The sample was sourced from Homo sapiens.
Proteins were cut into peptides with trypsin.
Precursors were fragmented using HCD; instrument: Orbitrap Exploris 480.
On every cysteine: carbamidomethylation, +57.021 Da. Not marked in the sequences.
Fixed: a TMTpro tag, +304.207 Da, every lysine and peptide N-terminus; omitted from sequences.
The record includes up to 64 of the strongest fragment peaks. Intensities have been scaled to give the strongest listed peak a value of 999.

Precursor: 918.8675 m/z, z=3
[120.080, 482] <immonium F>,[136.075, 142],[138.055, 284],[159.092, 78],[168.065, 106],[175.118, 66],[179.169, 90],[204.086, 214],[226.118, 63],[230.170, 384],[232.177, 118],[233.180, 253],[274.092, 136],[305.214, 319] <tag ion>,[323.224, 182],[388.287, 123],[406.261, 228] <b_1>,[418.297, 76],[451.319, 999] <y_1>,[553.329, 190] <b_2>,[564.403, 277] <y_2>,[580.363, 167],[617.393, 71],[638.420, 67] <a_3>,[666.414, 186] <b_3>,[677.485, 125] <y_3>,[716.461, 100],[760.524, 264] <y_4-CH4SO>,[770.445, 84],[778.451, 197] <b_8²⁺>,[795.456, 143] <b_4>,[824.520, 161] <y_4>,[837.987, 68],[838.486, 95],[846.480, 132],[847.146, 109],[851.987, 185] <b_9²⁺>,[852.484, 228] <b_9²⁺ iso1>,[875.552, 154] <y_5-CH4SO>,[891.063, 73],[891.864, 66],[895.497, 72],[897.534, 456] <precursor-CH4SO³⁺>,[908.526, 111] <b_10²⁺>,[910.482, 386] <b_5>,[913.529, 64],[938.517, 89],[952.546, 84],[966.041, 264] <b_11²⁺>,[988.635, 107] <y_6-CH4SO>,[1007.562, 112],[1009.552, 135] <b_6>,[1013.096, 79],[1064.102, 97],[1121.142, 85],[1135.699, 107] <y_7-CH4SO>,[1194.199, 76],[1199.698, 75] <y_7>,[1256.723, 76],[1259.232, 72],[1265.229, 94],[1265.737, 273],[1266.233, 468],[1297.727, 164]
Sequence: TFIEDVNKFLDM[+15.9949]LIK (0.99)
PTMs: oxidation on M12; Monoisotopic mass: 2753.5859 Da; Precursor mass error: -1.9 ppm; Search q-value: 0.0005; Species: Homo sapiens; Order not shown by the fragments: N7-K8